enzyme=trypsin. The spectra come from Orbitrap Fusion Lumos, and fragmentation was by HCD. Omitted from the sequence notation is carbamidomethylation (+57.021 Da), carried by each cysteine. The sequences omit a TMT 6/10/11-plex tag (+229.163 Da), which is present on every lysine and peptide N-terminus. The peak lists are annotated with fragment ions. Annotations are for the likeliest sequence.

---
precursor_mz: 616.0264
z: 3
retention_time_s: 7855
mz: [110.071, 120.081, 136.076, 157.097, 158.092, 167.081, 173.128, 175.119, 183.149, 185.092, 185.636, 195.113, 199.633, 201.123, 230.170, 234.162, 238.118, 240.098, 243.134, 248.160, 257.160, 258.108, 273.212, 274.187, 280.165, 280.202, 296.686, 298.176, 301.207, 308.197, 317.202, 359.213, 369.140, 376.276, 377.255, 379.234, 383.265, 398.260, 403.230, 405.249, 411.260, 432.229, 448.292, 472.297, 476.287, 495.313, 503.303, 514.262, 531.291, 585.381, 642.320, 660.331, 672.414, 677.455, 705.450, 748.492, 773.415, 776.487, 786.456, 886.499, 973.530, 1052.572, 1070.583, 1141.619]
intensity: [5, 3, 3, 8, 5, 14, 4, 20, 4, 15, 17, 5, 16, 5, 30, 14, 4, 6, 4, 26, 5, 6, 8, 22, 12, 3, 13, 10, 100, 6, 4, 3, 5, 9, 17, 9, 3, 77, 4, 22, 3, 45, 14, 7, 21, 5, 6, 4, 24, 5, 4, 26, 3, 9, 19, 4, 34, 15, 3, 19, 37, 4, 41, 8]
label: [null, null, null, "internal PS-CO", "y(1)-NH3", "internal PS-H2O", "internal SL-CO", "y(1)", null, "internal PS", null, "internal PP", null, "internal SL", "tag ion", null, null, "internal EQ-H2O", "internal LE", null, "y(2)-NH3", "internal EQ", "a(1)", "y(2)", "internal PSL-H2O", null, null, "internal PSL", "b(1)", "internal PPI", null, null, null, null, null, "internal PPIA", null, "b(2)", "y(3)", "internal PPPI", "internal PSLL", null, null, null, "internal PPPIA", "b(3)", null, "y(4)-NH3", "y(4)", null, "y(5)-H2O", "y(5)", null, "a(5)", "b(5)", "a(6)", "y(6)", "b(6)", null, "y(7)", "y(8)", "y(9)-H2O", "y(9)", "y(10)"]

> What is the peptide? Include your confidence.
APPPIAPSLLEQEVR (confidence 99%)

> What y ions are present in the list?
y1, y2, y3, y4, y5, y6, y7, y8, y9 and y10.

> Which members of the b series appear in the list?
b1, b2, b3, b5 and b6.

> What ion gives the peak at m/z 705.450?
Peak m/z 705.450 -> b(5): the first 5 residues (APPPI), charge 1+.